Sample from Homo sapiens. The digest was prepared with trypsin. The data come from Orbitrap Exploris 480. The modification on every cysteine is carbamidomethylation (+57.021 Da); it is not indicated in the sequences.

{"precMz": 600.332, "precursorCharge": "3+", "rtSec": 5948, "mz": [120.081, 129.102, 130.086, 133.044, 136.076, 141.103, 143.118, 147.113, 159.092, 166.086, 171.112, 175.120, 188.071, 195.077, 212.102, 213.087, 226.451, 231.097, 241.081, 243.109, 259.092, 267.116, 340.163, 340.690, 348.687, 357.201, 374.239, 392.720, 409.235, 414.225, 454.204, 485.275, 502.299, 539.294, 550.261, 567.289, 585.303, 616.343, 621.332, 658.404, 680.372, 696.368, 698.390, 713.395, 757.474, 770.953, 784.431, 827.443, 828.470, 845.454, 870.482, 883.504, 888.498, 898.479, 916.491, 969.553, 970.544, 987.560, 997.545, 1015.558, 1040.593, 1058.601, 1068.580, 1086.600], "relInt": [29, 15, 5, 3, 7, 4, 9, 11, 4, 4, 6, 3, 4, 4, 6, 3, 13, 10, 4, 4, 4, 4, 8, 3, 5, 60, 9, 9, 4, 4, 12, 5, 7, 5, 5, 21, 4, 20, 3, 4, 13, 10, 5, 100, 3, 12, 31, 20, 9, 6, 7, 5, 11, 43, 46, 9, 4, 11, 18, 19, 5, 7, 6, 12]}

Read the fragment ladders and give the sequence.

The precursor appears at m/z 600.332 with charge 3+; its neutral mass is 1797.974 Da.

Take water plus a proton (19.018) as the start and read the y series from the C-terminus:
y1 147.113: +128.095 = K
y3 374.239: +227.126 = a gap that could be A + R, or L/I + N, or Q + V
y4 502.299: +128.060 = Q
y5 616.343: +114.044 = N
y6 713.395: +97.052 = P
y7 784.431: +71.036 = A
y8 883.504: +99.073 = V
Last y ion to MH+: 915.48 = a gap (residues unknown)

b ladder from the N-terminus, baseline proton = 1.007:
b2 259.092: +258.085 = possibly E + E
b? 585.303: +326.211 = a gap (residues unknown)
b? 698.390: +113.087 = L/I
b? 845.454: +147.064 = F
b? 916.491: +71.037 = A
b? 1015.558: +99.067 = V
b? 1086.600: +71.042 = A

Reading, N- to C-terminus: <gap 258.085><gap 326.211>LFAVAPNQ<gap 227.126>K (unresolved stretches are given as masses). I and L are not distinguished.

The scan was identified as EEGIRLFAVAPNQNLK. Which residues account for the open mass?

258.085: EE, 258.085 by calculation
326.211: GIR, 326.207 by calculation
227.126: NL, 227.127 by calculation
The whole peptide comes to 1797.974 Da, against 1797.974 measured.

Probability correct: 0.99
Explained peaks: 120.081 = imm. F; 129.102 = y(1)-18; 130.086 = y(1)-17; 143.118 = int GI-28; 147.113 = y(1); 171.112 = int GI; 212.102 = int PN; 231.097 = a(2); 241.081 = b(2)-18; 243.109 = int NQ; 259.092 = b(2); 340.163 = int PNQ; 340.690 = b(6)-18^2; 348.687 = y(6)-17^2; 357.201 = y(6)^2; 374.239 = y(3); 392.720 = y(7)^2; 414.225 = b(7)-18^2; 454.204 = int PNQN; 485.275 = y(4)-17; 502.299 = y(4); 567.289 = b(5)-18; 585.303 = b(5); 616.343 = y(5); 680.372 = b(6)-18; 696.368 = y(6)-17; 698.390 = b(6); 713.395 = y(6); 770.953 = y(14)^2; 784.431 = y(7); 827.443 = b(7)-18; 845.454 = b(7); 883.504 = y(8); 888.498 = a(8); 898.479 = b(8)-18; 916.491 = b(8); 987.560 = a(9); 997.545 = b(9)-18; 1015.558 = b(9); 1058.601 = a(10); 1068.580 = b(10)-18; 1086.600 = b(10)